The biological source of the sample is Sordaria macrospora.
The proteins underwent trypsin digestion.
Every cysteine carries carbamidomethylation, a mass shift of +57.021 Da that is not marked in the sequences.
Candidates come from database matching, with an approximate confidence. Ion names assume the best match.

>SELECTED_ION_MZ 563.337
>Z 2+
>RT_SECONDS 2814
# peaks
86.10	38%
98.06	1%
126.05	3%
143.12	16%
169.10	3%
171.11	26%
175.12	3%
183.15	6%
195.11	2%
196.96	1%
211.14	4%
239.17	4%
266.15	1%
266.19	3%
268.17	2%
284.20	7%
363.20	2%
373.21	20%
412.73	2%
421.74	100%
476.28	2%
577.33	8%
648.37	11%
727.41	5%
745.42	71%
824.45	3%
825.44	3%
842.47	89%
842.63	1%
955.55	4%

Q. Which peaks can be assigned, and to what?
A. y1 = 175.12; y3 = 363.20; y4 = 476.28; y5 = 577.33; y6 = 648.37; y7 = 745.42; y7^2 = 373.21; y8 = 842.47; y8^2 = 421.74; y9 = 955.55; b2 = 171.11; b3 = 284.20; y7-H2O = 727.41; y8-H2O = 824.45; y8-NH3 = 825.44; y8-H2O^2 = 412.73; b3-H2O = 266.19; a2 = 143.12; internal-PA = 169.10; internal-LP-CO = 183.15; internal-PP = 195.11; internal-LP = 211.14; internal-PPA = 266.15; L/I immonium = 86.10

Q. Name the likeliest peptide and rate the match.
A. GILPPATITSR, 99%

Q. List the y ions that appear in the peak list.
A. y1, y3, y4, y5, y6, y7, y8 and y9.

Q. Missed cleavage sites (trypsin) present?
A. It has none.

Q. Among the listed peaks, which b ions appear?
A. b2 and b3.

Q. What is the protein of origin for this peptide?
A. Uncharacterized protein (SMACR_08935, A0A8S8ZPW9), residues 481 to 491.